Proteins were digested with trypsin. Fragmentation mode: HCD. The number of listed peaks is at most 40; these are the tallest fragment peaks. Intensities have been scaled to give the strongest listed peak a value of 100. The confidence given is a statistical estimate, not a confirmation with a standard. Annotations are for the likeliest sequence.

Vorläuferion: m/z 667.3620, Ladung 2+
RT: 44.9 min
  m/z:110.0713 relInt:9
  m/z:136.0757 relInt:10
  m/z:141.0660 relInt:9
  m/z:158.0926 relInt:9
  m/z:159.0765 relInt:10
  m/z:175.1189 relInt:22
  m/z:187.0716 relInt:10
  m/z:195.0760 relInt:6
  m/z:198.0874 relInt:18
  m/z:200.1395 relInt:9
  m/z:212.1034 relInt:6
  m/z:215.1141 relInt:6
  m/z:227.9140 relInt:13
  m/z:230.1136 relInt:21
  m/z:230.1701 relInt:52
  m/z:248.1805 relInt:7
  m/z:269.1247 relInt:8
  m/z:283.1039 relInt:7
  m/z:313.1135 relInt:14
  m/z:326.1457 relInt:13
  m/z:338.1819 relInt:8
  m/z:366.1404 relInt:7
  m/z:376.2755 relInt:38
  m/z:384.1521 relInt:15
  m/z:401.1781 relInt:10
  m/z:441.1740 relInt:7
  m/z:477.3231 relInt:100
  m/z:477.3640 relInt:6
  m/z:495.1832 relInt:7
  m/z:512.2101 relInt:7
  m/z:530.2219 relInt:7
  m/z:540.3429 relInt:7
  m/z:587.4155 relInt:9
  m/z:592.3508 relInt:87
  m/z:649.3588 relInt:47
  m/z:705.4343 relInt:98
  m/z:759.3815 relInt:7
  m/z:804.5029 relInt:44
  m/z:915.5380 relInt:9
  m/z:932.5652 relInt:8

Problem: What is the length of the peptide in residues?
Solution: The peptide has 11 residues.

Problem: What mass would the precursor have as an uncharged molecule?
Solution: In daltons, 1332.709, from (m/z − 1.00728) × 2.

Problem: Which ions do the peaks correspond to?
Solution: 159.08: a_2 | 187.07: b_2 | 212.10: internal-TQ-H2O | 230.11: internal-TQ | 230.17: tag ion | 283.10: b_4-H2O | 376.28: y_1 | 384.15: b_5-H2O | 477.32: y_2 | 512.21: b_6-H2O | 530.22: b_6 | 592.35: y_3 | 705.43: y_4 | 804.50: y_5 | 915.54: y_6-NH3 | 932.57: y_6

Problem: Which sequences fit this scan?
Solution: ADGGTQVIDTK[+229.1629] [99%]